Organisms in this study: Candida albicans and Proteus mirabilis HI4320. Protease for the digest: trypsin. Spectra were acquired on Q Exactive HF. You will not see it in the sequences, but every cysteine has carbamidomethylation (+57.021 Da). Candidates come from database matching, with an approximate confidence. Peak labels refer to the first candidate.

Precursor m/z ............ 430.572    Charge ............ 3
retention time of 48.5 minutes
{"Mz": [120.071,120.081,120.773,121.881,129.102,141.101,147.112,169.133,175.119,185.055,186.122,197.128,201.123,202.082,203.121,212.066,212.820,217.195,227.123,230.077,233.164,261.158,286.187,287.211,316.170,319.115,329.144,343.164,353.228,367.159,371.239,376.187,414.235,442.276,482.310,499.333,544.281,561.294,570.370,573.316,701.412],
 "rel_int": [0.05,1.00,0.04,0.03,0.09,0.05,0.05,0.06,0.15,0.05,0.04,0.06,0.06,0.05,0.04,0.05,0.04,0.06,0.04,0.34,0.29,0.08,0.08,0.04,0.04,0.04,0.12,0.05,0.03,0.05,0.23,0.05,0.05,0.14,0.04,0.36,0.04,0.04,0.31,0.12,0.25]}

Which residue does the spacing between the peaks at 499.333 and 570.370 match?
The spacing of 71.037 matches alanine (A), whose residue mass is 71.037.

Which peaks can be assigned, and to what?
ion	m/z
imm F	120.081
y1-H2O	129.102
y1	147.112
int(PV-CO)	169.133
int(PV)	197.128
int(DN-CO)	202.082
int(DN)	230.077
a2	233.164
b2	261.158
y2-NH3	286.187
int(DNV)	329.144
int(PVR)	353.228
b3	376.187
y4-NH3	482.310
y4	499.333
y5	570.370
y6	701.412

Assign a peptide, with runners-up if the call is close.
FIDNVMAPVRK
Assignment confidence: 99%

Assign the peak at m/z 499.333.
Ion y4 is the peak at m/z 499.333: the last 4 residues (PVRK), charge 1+.